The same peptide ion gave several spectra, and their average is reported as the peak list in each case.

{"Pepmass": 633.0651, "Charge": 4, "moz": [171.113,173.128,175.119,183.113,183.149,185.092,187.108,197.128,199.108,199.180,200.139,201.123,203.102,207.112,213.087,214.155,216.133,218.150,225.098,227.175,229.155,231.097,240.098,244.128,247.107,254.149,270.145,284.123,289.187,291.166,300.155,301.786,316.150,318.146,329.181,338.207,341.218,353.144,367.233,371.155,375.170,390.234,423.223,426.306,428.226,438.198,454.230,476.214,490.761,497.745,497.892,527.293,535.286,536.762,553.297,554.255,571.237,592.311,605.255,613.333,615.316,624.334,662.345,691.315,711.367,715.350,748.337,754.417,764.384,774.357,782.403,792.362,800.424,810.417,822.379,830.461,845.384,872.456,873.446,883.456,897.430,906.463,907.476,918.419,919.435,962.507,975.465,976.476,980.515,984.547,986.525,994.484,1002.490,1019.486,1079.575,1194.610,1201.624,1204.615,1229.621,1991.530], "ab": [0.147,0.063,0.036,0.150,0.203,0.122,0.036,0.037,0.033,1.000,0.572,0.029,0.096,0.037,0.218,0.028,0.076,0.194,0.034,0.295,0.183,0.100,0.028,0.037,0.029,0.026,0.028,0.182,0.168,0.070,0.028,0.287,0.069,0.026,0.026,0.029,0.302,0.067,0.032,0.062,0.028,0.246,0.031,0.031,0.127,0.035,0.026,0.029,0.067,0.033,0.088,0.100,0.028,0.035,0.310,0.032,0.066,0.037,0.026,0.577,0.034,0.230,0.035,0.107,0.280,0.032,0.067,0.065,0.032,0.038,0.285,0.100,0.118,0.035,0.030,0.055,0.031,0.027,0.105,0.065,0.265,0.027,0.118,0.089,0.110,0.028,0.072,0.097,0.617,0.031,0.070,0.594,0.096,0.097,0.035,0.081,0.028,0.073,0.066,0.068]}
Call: IINITSVHEHT[Phospho]PLPDASAYTAAK
Match probability: 0.70
Other candidates: IINIT[Phospho]SVHEHTPLPDASAYTAAK (prob. 0.15); IINITS[Phospho]VHEHTPLPDASAYTAAK (prob. 0.15)
Assigned peaks, taking the likeliest candidate: y4-NH3 2+ 187.108 | a2 199.180 | y2-H2O 200.139 | y2-NH3 201.123 | y2 218.150 | b2 227.175 | internal TAA 244.128 | internal PDA 284.123 | y3 289.187 | internal NIT 329.181 | b3 341.218 | internal PDAS 371.155 | y4 390.234 | internal PLPD 423.223 | y10 2+ 497.745 | y5-H2O 535.286 | y5 553.297 | internal PDASAY 605.255 | y6 624.334 | y7 711.367 | y8 782.403 | y9 897.430 | y10-H2O 976.476 | y10 994.484 | y12 1204.615

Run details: The sample comes from Escherichia coli. Peptides were fragmented with HCD.